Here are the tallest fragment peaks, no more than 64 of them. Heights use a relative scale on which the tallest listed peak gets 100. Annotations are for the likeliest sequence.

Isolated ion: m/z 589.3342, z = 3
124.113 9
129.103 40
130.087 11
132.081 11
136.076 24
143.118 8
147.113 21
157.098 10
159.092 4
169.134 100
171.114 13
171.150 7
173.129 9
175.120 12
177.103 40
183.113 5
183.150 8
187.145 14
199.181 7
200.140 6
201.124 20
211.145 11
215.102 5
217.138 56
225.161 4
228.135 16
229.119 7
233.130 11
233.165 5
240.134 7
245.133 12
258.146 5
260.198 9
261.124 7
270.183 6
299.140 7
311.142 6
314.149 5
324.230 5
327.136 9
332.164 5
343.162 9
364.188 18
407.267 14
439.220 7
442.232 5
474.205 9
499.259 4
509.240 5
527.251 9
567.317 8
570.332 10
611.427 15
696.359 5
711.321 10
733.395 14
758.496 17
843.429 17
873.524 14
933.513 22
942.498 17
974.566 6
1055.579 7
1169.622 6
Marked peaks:
| m/z | ion |
|---|---|
| 129.103 | y1-18 |
| 130.087 | y1-17 |
| 136.076 | Y immonium |
| 143.118 | a2 |
| 147.113 | y1 |
| 171.114 | b2 |
| 258.146 | y2-18 |
| 270.183 | b3 |
| 439.220 | y3 |
| 567.317 | y4 |
| 696.359 | y5 |
| 843.429 | y6 |
| 942.498 | y7 |
| 1055.579 | y8 |
| 1169.622 | y9 |
Candidate: IGVVDLNIVFEKYEK (confidence 0.99)
Chemical formula: C83H132N18O24; Intensity explained: 24%; Backbone bonds with an ion: 10 of 14; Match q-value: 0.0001; Measured neutral mass: 1764.981 Da; Residues whose order the peaks leave open: I1-G2, V4-L6, Y13-E14
Likely co-fragmented peptide: LMSIYYFIK [z=2] - b2 245.133, y2 260.198, b3 332.164, y3 407.267, y4 570.332, y5 733.395, y7 933.513

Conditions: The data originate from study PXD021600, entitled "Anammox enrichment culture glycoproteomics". The study's record names Candidatus Kuenenia stuttgartensis and Candidatus Brocadia sapporoensis. The digest was prepared with trypsin. Instrument: Q Exactive; fragmentation: HCD.